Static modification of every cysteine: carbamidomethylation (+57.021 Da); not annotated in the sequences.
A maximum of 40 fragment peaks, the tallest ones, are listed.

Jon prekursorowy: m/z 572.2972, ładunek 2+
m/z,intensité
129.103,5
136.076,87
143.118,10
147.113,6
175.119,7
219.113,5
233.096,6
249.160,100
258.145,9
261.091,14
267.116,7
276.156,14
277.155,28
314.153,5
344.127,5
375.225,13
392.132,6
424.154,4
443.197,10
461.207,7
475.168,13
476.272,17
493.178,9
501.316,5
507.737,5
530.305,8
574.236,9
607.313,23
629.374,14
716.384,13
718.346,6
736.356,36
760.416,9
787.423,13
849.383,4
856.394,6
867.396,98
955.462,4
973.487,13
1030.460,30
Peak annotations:
175.119,y1
530.305,y4
716.384,y5
787.423,y6
973.487,y8
143.118,a2
Proposed sequence: GLGEAWQQVR, 90%
Precursor error: -3.0 ppm; Stretches of unproven order: G1-L2, G3-E4, Q7-V9
Probable co-eluting peptide: LYMEMTVEK, 2+, precursor 572.27. Ions: y1 147.113, y2 276.156, b2 277.155, y3 375.225, y4 476.272, y5 607.313, y6 736.356, y7 867.396, y8 1030.460

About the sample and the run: organism=Moorella thermoacetica ATCC 39073. Recorded for this sample: strain: ATCC 39073. The proteins were cleaved with trypsin. Setup: Orbitrap Fusion Lumos, HCD.